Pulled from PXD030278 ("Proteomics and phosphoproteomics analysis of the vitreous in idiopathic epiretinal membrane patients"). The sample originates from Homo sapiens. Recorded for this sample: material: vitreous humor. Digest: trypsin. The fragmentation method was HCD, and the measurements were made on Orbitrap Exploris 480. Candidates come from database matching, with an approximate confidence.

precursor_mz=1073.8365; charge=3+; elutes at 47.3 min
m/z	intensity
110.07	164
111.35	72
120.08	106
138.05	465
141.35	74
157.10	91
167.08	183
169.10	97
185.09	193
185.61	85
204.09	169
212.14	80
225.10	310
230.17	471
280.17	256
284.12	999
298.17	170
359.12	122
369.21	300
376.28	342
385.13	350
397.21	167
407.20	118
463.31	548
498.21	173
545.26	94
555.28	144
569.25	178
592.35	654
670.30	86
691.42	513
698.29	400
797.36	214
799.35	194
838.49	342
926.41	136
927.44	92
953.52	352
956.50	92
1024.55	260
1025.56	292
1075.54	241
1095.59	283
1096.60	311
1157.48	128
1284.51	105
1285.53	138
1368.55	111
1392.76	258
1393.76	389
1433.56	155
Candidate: SHC[+57.0215]IAEVENDEM[+15.9949]PADLPSLAADFVESK[+229.1629] - leaning, 80%; SHC[+57.0215]IAEVENDEMP[+15.9949]ADLPSLAADFVESK[+229.1629] - doubtful, 20%
Organism: Homo sapiens
Measured neutral mass: 3218.488 Da
Peak annotations for the first candidate: {"y1+": 376.28, "y2+": 463.31, "y3+": 592.35, "y4+": 691.42, "y5+": 838.49, "y6+": 953.52, "y7+": 1024.55, "y8+": 1095.59, "y11+": 1392.76, "b2+": 225.10, "b3+": 385.13, "b4+": 498.21, "b5+": 569.25, "b6+": 698.29, "b7+": 797.36, "b8+": 926.41, "b11+": 1284.51, "a6+": 670.30, "int PS-CO": 157.10, "int PS-H2O": 167.08, "int PA": 169.10, "int PS": 185.09, "int LPS-H2O": 280.17, "int PAD": 284.12, "int LPS": 298.17, "int END": 359.12, "int PSLA": 369.21, "int PADL": 397.21, "H immonium": 110.07, "F immonium": 120.08, "intact tag": 230.17, "y7+ isotope": 1025.56, "y8+ isotope": 1096.60, "b11+ isotope": 1285.53, "y11+ isotope": 1393.76}